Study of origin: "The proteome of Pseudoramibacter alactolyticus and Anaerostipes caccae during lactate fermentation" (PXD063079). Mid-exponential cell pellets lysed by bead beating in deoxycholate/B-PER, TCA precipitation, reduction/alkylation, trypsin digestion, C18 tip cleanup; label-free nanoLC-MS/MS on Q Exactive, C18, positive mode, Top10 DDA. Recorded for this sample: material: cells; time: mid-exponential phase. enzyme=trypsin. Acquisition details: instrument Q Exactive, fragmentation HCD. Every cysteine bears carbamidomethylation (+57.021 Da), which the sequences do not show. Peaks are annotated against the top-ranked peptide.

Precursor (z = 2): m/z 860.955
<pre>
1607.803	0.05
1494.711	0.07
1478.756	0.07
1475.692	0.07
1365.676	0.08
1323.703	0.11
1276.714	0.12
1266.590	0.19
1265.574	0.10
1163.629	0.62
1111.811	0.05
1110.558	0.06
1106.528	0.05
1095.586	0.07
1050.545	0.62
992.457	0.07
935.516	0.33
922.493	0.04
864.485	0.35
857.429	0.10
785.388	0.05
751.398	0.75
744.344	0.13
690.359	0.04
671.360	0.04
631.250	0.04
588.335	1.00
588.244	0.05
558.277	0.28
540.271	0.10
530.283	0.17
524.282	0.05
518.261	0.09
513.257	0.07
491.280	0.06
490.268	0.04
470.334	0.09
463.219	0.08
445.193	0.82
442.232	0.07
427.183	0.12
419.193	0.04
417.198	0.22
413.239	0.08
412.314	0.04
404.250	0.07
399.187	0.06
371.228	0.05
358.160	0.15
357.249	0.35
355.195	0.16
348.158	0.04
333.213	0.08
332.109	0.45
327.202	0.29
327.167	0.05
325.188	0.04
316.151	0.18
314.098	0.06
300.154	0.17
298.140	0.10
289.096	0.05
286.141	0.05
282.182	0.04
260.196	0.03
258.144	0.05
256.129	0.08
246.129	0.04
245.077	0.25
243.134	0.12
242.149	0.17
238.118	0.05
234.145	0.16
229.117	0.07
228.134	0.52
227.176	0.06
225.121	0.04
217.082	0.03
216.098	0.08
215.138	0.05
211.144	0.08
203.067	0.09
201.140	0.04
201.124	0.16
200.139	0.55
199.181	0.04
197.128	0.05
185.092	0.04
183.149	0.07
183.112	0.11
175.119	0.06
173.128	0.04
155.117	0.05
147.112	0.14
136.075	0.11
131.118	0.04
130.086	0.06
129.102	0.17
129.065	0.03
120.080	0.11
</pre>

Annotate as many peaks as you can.
| m/z | ion |
|---|---|
| 129.102 | y1-H2O |
| 130.086 | y1-NH3 |
| 136.075 | imm. Y |
| 147.112 | y1 |
| 173.128 | a2 |
| 183.112 | b2-H2O |
| 185.092 | PS internal |
| 199.181 | IL-CO internal |
| 201.124 | b2 |
| 203.067 | SD internal |
| 215.138 | EI-CO internal |
| 217.082 | DE-CO internal |
| 225.121 | EI-H2O internal |
| 227.176 | IL internal |
| 229.117 | LD internal |
| 234.145 | y2 |
| 238.118 | PSA-H2O internal |
| 243.134 | EI internal |
| 245.077 | DE internal |
| 256.129 | PSA internal |
| 258.144 | SAV internal |
| 298.140 | b3-H2O |
| 300.154 | LDA internal |
| 314.098 | SDE-H2O internal |
| 316.151 | b3 |
| 332.109 | SDE internal |
| 333.213 | y3 |
| 348.158 | YPS internal |
| 355.195 | PSAV internal |
| 358.160 | DEI internal |
| 404.250 | y4 |
| 413.239 | ILDA internal |
| 417.198 | a4 |
| 419.193 | YPSA internal |
| 427.183 | b4-H2O |
| 442.232 | PSAVS internal |
| 445.193 | b4 |
| 463.219 | DAIY internal |
| 491.280 | y5 |
| 530.283 | a5 |
| 540.271 | b5-H2O |
| 558.277 | b5 |
| 588.335 | y6 |
| 671.360 | b6 |
| 751.398 | y7 |
| 857.429 | b8 |
| 864.485 | y8 |
| 935.516 | y9 |
| 1050.545 | y10 |
| 1163.629 | y11 |
| 1276.714 | y12 |
| 1607.803 | y15 |

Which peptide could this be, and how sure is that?
* ISDEILDAIYPSAVSK (confident)

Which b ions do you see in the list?
b2, b3, b4, b5, b6 and b8.